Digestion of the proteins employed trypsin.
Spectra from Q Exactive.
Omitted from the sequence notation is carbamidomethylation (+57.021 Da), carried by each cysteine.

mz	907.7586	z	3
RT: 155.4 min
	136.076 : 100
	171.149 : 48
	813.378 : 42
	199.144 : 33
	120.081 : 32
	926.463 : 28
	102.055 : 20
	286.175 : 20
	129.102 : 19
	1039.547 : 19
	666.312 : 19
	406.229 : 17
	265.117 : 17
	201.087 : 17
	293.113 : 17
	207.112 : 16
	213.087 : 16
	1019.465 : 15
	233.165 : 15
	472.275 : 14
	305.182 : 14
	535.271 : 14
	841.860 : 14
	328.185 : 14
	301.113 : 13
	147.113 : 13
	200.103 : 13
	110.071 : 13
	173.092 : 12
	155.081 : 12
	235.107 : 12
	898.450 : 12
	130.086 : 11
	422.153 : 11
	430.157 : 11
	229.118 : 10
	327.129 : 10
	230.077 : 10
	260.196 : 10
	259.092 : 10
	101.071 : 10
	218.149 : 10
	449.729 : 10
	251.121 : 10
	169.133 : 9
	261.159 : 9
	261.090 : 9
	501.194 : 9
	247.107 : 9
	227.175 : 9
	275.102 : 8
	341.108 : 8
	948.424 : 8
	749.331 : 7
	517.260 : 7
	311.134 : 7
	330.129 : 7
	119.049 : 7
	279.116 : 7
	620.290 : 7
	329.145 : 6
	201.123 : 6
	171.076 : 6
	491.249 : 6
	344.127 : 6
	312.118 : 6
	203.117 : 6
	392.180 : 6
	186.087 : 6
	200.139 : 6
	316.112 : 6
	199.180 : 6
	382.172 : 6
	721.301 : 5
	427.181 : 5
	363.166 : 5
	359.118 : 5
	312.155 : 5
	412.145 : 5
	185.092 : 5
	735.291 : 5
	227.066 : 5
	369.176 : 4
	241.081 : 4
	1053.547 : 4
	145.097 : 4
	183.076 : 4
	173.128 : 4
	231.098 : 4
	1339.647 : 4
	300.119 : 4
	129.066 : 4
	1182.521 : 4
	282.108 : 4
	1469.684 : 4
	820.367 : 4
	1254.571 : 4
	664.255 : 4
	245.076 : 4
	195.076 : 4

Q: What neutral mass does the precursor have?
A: The calculation (m/z − 1.00728) × 3 returns 2720.254 Da.

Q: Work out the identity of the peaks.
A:
147.113 → y1
218.149 → y2
305.182 → y3
406.229 → y4
535.271 → y5
666.312 → y6
813.378 → y7
926.463 → y8
1039.547 → y9
1339.647 → y12
199.144 → b2
328.185 → b3
491.249 → b4
620.290 → b5
749.331 → b6
820.367 → b7
948.424 → b8
1019.465 → b9
1182.521 → b10
129.102 → y1-H2O
130.086 → y1-NH3
200.139 → y2-H2O
201.123 → y2-NH3
517.260 → y5-H2O
171.149 → a2
173.092 → internal EA-CO
183.076 → internal EA-H2O
186.087 → internal NA
199.180 → internal LL-CO
200.103 → internal AQ
201.087 → internal EA
207.112 → internal AY-CO
213.087 → internal ET-H2O
227.066 → internal ED-H2O
227.175 → internal LL
229.118 → internal VE
230.077 → internal DN
231.098 → internal ET
233.165 → internal LF-CO
235.107 → internal AY
241.081 → internal EE-H2O
245.076 → internal ED
251.121 → internal FM-CO
259.092 → internal EE
261.090 → internal ME
261.159 → internal LF
265.117 → internal EY-CO
275.102 → internal EY-H2O
279.116 → internal FM
293.113 → internal EY
301.113 → internal DNA
311.134 → internal EAQ-H2O
312.118 → internal EEA-H2O
316.112 → internal AED
329.145 → internal EAQ
330.129 → internal EEA
341.108 → internal EDN-H2O
359.118 → internal EDN
363.166 → internal QAY
392.180 → internal VEY
422.153 → internal EYE
430.157 → internal AEDN
101.071 → immonium Q
102.055 → immonium E
120.081 → immonium F
136.076 → immonium Y

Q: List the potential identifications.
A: VVEYEEAQAYAEDNALLFMETSAK (0.99)

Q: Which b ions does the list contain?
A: b2, b3, b4, b5, b6, b7, b8, b9 and b10.

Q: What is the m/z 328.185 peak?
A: m/z: 328.185 | Ion: b3 | Description: the first 3 residues (VVE), charge 1+

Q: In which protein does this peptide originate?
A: small monomeric GTPase (bma-rab-5.2, A0A0H5BRY3), residues 142 to 165 (shared; other genes: 1).